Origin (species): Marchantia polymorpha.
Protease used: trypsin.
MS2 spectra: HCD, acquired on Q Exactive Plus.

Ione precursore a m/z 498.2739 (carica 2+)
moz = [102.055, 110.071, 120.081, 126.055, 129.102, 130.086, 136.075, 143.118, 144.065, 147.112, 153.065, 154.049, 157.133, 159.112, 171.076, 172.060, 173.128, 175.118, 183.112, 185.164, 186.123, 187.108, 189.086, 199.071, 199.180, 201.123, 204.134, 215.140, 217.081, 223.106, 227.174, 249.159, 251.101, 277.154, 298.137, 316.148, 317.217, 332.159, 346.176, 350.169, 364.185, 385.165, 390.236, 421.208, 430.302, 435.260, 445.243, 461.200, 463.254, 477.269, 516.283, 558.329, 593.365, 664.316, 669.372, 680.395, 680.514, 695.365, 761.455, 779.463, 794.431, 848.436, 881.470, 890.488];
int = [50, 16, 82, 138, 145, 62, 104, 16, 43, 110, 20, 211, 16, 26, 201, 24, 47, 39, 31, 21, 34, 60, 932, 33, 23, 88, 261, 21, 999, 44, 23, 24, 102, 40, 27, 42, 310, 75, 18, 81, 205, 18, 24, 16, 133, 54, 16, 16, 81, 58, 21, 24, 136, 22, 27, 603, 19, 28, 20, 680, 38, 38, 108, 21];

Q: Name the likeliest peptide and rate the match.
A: SEVSYLLGK
How sure: almost certain, 99%

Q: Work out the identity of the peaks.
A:
E immonium: 102.055
y1-H2O+: 129.102
y1-NH3+: 130.086
Y immonium: 136.075
y1+: 147.112
y2-H2O+: 186.123
y2-NH3+: 187.108
a2+: 189.086
b2-H2O+: 199.071
int. LL-CO: 199.180
y2+: 204.134
b2+: 217.081
int. SY-CO: 223.106
int. LL: 227.174
int. YL-CO: 249.159
int. SY: 251.101
int. YL: 277.154
b3-H2O+: 298.137
b3+: 316.148
y3+: 317.217
int. VSY-H2O: 332.159
int. SYL-H2O: 346.176
int. VSY: 350.169
int. SYL: 364.185
y7++: 390.236
y4+: 430.302
int. VSYL: 463.254
int. SYLL: 477.269
y5+: 593.365
y6+: 680.395
y7-H2O+: 761.455
y7+: 779.463
y8-H2O+: 890.488

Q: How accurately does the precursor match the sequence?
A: -0.3 ppm, based on a calculated m/z of 498.2740.

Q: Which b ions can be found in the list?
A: b2 and b3.